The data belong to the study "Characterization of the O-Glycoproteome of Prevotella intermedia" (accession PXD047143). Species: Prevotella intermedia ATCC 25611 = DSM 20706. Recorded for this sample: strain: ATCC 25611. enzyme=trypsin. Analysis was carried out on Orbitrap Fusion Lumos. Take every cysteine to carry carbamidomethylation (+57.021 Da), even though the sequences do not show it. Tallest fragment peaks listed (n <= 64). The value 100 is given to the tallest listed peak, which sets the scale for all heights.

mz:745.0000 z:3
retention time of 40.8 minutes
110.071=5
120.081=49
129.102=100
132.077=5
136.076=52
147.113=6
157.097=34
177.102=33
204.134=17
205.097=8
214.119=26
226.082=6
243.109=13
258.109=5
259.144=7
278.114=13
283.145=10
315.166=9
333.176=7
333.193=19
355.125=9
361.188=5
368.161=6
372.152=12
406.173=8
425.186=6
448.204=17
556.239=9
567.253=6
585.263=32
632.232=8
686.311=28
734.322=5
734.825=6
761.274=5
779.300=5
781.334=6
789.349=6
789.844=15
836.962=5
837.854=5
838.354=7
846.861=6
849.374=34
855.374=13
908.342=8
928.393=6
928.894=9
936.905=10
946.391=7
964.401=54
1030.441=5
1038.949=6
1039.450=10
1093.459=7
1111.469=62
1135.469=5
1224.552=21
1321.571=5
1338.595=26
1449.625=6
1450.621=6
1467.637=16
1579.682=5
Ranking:
  GVGFYNQENLFDYTHDEGK - high, 99%
Formula: C100H137N25O34; Cleavages seen: 16 of 18; Neutral mass: 2231.978 Da; Stretches of unproven order: G1-V2, N6-Q7
Labelled peaks:
110.071=5 "Imm-H"
120.081=49 "Imm-F"
129.102=100 "a2"
132.077=5 "?"
136.076=52 "Imm-Y"
147.113=6 "y1"
157.097=34 "b2"
177.102=33 "int. GF-28"
204.134=17 "y2"
205.097=8 "int. GF"
214.119=26 "b3"
226.082=6 "?"
243.109=13 "int. NQ"
258.109=5 "int. QE"
259.144=7 "?"
278.114=13 "int. YN"
283.145=10 "?"
315.166=9 "y3-18"
333.176=7 "y3"
333.193=19 "a4"
355.125=9 "?"
361.188=5 "b4"
368.161=6 "int. GFY"
372.152=12 "int. NQE"
406.173=8 "int. YNQ"
425.186=6 "y7^2+"
448.204=17 "y4"
556.239=9 "y9^2+"
567.253=6 "y5-18"
585.263=32 "y5"
632.232=8 "?"
686.311=28 "y6"
734.322=5 "y12^2+"
734.825=6 "y12^2+ iso1"
761.274=5 "?"
779.300=5 "?"
781.334=6 "?"
789.349=6 "y13-18^2+"
789.844=15 "y13-17^2+"
836.962=5 "?"
837.854=5 "?"
838.354=7 "?"
846.861=6 "y14-17^2+"
849.374=34 "y7"
855.374=13 "y14^2+"
908.342=8 "?"
928.393=6 "y15-17^2+"
928.894=9 "y15-17^2+ iso1"
936.905=10 "y15^2+"
946.391=7 "y8-18"
964.401=54 "y8"
1030.441=5 "y17-17^2+"
1038.949=6 "y17^2+"
1039.450=10 "y17^2+ iso1"
1093.459=7 "y9-18"
1111.469=62 "y9"
1135.469=5 "?"
1224.552=21 "y10"
1321.571=5 "y11-17"
1338.595=26 "y11"
1449.625=6 "y12-18"
1450.621=6 "y12-17"
1467.637=16 "y12"
1579.682=5 "?"